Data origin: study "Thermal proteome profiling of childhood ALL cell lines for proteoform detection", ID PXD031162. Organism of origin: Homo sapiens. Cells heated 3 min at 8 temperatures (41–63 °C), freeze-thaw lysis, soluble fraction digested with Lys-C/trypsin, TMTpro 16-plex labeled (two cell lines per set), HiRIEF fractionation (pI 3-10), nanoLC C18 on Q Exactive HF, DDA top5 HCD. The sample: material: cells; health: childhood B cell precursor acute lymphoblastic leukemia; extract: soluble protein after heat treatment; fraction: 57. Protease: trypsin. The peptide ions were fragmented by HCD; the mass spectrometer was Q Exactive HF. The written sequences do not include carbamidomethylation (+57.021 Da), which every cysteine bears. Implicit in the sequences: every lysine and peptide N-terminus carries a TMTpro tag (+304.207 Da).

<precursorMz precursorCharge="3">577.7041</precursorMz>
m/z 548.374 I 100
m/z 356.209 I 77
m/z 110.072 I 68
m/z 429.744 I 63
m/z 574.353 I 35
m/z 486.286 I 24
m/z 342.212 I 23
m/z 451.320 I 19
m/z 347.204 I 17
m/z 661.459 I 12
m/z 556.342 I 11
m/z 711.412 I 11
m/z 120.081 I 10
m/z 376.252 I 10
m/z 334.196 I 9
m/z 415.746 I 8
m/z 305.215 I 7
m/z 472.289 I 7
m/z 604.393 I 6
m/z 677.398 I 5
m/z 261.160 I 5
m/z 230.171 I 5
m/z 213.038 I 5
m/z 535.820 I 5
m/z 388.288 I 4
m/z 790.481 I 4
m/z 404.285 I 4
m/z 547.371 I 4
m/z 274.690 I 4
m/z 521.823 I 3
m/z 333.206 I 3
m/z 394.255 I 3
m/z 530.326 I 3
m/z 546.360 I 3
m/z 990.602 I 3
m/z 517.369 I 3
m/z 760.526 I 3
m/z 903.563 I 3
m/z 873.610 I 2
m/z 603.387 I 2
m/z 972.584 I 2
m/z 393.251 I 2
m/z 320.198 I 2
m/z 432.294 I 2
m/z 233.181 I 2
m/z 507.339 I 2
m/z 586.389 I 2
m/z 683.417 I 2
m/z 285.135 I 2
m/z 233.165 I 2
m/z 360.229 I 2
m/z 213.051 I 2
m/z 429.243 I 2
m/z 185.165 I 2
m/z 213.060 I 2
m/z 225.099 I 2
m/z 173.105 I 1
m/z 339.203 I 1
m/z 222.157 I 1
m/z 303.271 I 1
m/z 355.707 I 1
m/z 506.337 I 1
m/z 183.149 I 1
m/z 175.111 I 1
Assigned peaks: 451.32: y1, 548.37: y2, 274.69: y2++, 661.46: y3, 760.53: y4, 873.61: y5, 376.25: b1, 574.35: b3, 711.41: b4, 356.21: b4++, 429.74: b5++, 486.29: b6++, 535.82: b7++, 556.34: b3-H2O, 347.20: b4-H2O++, 546.36: a3, 683.42: a4, 233.17: int(FL-CO), 261.16: int(FL), 285.14: int(HF), 360.23: int(FLV), 110.07: imm H, 120.08: imm F, 305.22: cleaved tag
Shortlist:
* APTHFLVIPK, probability 0.90
Modified residues: only the fixed ones | Chemical formula: C71[13C]14H137N15[15N]4O18 | Calculated monoisotopic mass: 1730.0740 Da | Mass error: +9.5 ppm | Bonds covered: 8 of 9 | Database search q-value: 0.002 | Species: Homo sapiens | Measured neutral mass: 1730.090 Da | Termini: one end was not made by the enzyme | Residues the ladder does not order: P2-T3